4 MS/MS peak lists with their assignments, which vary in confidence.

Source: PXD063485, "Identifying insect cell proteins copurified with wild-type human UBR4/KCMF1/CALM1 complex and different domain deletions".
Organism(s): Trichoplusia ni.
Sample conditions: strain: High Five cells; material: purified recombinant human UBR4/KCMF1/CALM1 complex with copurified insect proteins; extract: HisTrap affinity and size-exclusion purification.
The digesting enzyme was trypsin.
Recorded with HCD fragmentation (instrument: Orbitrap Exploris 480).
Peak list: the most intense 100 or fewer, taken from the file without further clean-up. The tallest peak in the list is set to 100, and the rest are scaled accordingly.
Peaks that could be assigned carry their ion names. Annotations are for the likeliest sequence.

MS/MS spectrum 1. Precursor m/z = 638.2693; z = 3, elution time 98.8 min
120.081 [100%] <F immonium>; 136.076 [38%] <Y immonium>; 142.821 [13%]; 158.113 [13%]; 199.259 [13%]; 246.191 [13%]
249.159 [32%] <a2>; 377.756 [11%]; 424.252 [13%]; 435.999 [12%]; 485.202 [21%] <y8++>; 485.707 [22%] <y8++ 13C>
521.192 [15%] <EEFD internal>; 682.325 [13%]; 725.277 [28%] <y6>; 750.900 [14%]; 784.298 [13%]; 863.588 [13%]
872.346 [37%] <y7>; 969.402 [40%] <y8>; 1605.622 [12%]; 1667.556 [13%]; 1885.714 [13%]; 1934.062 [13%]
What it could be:
  YIEEFDFPFC[+57.0215]DESSK | 60%

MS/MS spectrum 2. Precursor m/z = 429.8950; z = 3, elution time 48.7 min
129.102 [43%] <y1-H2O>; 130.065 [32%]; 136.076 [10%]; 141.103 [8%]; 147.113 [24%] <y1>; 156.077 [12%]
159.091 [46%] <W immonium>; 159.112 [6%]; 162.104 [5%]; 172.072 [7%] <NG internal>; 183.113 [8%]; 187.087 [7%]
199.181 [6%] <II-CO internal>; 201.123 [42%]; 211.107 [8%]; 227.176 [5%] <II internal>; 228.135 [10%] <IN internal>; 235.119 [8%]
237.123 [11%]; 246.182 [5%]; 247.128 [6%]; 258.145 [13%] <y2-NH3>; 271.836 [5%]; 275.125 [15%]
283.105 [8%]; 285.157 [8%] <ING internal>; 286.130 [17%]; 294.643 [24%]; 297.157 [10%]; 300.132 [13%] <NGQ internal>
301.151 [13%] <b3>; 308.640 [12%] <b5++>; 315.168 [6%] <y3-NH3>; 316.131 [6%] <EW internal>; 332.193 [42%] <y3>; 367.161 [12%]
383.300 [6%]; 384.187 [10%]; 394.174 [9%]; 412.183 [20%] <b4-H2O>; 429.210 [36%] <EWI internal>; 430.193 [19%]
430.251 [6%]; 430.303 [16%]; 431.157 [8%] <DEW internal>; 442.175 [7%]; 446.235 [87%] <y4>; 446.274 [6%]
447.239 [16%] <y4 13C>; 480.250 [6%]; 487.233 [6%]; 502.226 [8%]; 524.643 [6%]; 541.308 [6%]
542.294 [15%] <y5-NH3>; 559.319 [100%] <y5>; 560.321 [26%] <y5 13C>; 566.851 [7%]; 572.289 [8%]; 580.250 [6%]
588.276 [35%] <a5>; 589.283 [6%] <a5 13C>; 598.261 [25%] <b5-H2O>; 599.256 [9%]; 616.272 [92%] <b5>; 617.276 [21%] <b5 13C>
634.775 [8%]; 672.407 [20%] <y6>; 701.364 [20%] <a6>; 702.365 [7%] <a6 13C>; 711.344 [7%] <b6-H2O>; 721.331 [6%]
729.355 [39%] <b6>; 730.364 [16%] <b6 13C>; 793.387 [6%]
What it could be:
  KGDEWIINGQK | 99%
Bonds covered: 6 of 10

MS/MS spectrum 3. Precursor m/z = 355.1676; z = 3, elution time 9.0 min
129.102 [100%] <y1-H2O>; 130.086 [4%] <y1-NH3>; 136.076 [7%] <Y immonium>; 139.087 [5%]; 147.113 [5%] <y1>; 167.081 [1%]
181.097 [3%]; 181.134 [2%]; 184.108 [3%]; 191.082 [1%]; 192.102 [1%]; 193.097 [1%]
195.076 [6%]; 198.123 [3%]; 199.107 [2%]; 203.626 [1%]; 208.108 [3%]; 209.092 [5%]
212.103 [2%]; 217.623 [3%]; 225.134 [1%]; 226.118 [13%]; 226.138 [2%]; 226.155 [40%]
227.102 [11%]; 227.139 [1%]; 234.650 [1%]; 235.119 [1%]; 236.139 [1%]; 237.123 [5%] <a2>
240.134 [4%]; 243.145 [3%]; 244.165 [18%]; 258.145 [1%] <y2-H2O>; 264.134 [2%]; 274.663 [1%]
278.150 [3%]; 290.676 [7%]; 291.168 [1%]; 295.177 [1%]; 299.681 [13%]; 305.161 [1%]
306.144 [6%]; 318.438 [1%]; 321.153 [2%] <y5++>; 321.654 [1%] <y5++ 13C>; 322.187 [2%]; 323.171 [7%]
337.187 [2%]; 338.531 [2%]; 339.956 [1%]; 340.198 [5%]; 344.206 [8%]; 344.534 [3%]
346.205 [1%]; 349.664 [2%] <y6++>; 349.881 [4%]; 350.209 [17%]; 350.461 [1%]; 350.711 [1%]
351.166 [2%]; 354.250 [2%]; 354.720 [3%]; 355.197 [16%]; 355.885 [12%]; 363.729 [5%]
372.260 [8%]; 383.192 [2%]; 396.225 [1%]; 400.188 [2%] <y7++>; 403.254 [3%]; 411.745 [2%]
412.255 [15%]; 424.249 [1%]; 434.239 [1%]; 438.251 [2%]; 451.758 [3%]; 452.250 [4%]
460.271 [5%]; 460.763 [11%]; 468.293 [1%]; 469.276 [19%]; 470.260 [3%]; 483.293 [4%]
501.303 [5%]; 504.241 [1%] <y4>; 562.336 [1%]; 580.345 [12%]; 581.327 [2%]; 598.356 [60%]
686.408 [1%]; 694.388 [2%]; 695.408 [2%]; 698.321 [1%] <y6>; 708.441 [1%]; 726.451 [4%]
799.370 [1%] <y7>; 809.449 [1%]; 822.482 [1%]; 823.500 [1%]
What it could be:
  TYTGHNNEK | 90%
Bonds covered: 5 of 8

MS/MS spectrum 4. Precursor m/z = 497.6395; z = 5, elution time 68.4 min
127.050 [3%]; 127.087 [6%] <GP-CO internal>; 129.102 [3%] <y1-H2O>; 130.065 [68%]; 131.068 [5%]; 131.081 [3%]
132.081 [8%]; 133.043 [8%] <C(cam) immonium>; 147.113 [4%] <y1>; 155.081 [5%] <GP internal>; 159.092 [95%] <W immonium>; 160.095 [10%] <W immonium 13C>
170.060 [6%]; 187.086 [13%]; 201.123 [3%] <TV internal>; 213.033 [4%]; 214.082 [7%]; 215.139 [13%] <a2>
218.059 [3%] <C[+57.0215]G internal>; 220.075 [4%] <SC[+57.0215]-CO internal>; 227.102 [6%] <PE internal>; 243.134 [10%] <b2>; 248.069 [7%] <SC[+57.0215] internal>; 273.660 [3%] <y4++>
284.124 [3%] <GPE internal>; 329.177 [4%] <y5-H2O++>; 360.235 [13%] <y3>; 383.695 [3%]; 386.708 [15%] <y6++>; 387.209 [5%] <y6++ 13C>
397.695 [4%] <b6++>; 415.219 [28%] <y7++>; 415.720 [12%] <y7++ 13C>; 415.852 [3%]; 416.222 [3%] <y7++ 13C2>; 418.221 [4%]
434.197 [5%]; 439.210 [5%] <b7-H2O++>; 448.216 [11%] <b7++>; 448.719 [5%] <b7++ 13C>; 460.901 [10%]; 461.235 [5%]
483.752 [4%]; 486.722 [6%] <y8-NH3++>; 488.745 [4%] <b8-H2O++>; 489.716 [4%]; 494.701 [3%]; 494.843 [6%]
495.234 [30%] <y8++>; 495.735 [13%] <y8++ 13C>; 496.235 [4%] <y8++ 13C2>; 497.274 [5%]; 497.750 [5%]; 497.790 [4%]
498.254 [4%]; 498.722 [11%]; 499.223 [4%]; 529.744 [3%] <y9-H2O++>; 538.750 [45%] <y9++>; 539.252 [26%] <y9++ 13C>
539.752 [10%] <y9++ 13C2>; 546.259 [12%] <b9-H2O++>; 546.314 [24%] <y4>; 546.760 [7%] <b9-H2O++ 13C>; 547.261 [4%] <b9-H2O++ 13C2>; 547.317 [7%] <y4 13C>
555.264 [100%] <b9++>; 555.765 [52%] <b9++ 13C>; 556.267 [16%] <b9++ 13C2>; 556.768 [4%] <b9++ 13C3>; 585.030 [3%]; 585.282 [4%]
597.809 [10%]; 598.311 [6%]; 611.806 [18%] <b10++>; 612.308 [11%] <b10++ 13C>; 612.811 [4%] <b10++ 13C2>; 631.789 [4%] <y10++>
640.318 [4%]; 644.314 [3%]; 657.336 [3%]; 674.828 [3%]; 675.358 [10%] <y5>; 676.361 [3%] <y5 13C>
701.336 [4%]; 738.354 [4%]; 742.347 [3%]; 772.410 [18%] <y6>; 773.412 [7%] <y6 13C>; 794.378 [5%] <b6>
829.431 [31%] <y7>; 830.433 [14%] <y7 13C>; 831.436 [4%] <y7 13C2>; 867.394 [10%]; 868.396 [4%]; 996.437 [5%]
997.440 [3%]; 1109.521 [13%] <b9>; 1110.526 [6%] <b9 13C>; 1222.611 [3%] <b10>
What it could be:
  LEEERHTVDLWSC[+57.0215]GPEWGRK | 99%
Bonds covered: 13 of 19